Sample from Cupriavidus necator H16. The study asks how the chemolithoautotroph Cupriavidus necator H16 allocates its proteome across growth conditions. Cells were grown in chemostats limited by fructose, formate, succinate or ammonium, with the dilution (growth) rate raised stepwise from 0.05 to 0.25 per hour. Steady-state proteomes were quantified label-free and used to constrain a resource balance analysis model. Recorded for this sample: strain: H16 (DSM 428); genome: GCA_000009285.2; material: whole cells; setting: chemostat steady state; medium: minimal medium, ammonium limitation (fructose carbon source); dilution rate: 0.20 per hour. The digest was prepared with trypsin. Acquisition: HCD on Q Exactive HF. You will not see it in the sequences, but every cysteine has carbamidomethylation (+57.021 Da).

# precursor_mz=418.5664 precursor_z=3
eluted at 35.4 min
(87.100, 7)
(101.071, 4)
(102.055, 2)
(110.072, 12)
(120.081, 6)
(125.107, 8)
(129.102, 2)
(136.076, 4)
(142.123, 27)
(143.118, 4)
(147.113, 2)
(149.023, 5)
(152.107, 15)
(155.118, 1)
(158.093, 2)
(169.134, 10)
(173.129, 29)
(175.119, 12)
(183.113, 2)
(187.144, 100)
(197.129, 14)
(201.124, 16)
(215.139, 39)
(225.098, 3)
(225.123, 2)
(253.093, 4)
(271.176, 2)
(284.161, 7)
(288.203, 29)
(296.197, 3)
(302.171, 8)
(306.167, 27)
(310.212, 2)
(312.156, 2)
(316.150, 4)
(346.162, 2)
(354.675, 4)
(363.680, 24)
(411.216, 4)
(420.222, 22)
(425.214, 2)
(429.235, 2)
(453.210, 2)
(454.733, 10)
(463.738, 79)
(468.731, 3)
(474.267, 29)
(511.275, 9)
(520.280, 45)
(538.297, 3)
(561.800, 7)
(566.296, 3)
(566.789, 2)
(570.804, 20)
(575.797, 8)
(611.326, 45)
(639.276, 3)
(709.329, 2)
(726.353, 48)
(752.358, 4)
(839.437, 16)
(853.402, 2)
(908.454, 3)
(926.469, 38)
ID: LTLSIDHGELR
Probability correct: 99%
Formula: C54H92N16O18; Precursor error: -0.1 ppm; Intensity explained: 84%; Backbone bonds with an ion: 9 of 10; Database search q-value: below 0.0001; Observed mass: 1252.677 Da
Peak annotations:
(87.100, 7) ?
(101.071, 4) ?
(102.055, 2) immonium E
(110.072, 12) immonium H
(120.081, 6) ?
(125.107, 8) ?
(129.102, 2) ?
(136.076, 4) ?
(142.123, 27) ?
(143.118, 4) ?
(147.113, 2) ?
(149.023, 5) ?
(152.107, 15) ?
(155.118, 1) ?
(158.093, 2) y1-NH3
(169.134, 10) ?
(173.129, 29) int. LS-CO
(175.119, 12) y1
(183.113, 2) int. LS-H2O
(187.144, 100) a2
(197.129, 14) b2-H2O
(201.124, 16) int. LS
(215.139, 39) b2
(225.098, 3) int. DH-CO
(225.123, 2) ?
(253.093, 4) int. DH
(271.176, 2) y2-NH3
(284.161, 7) int. TLS-H2O
(288.203, 29) y2
(296.197, 3) ?
(302.171, 8) int. TLS
(306.167, 27) y5²⁺
(310.212, 2) b3-H2O
(312.156, 2) ?
(316.150, 4) int. SID
(346.162, 2) ?
(354.675, 4) y6-H2O²⁺
(363.680, 24) y6²⁺
(411.216, 4) y7-H2O²⁺
(420.222, 22) y7²⁺
(425.214, 2) ?
(429.235, 2) int. LSID
(453.210, 2) int. SIDH
(454.733, 10) y8-H2O²⁺
(463.738, 79) y8²⁺
(468.731, 3) ?
(474.267, 29) y4
(511.275, 9) y9-H2O²⁺
(520.280, 45) y9²⁺
(538.297, 3) ?
(561.800, 7) y10-H2O²⁺
(566.296, 3) ?
(566.789, 2) ?
(570.804, 20) y10²⁺
(575.797, 8) ?
(611.326, 45) y5
(639.276, 3) ?
(709.329, 2) y6-NH3
(726.353, 48) y6
(752.358, 4) ?
(839.437, 16) y7
(853.402, 2) ?
(908.454, 3) y8-H2O
(926.469, 38) y8